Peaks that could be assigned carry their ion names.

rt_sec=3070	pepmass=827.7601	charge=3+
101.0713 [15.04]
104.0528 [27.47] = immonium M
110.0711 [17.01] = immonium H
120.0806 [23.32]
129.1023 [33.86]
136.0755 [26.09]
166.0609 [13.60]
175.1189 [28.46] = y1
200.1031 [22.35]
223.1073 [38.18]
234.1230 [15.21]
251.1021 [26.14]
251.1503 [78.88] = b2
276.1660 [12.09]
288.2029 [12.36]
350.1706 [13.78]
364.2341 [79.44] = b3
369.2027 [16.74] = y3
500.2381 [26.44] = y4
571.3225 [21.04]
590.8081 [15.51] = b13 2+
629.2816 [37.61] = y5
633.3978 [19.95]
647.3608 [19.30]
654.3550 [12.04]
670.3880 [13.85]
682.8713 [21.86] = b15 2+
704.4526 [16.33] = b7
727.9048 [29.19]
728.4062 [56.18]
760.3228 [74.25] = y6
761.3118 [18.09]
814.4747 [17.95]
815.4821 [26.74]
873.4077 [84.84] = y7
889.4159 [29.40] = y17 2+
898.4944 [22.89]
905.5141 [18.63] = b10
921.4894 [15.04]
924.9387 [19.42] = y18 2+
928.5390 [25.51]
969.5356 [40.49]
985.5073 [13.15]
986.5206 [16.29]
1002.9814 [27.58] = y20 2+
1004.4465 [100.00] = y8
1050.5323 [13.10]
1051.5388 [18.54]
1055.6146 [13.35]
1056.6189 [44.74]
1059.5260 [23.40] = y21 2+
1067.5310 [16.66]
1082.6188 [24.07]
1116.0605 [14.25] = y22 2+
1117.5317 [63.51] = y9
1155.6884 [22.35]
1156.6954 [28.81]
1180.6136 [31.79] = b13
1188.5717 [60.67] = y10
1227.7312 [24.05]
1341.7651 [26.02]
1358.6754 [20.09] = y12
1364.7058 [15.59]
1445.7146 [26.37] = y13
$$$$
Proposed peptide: LHLIGVAGSGMSGLALMLMEMGHR 99%
Elemental formula: C106H181N31O29S4 | Share of listed intensity explained: 53% | Cleavages seen: 18 of 23 | Species: Akkermansia muciniphila | Measured neutral mass: 2480.258 Da
Probably mixed in: TLDELIADIVPADIR (2+), giving 288.2029 = y2; 571.3225 = y5; 670.3880 = y6; 898.4944 = y8; 969.5356 = y9; 1082.6188 = y10

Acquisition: Sample from Akkermansia muciniphila ATCC BAA-835. Recorded for this sample: strain: MucT (ATCC BAA-835); material: cells; medium: basal medium; treatment: vehicle control; time: 21 h. Protease for the digest: trypsin. Spectra from Orbitrap Exploris 480, fragmentation method HCD.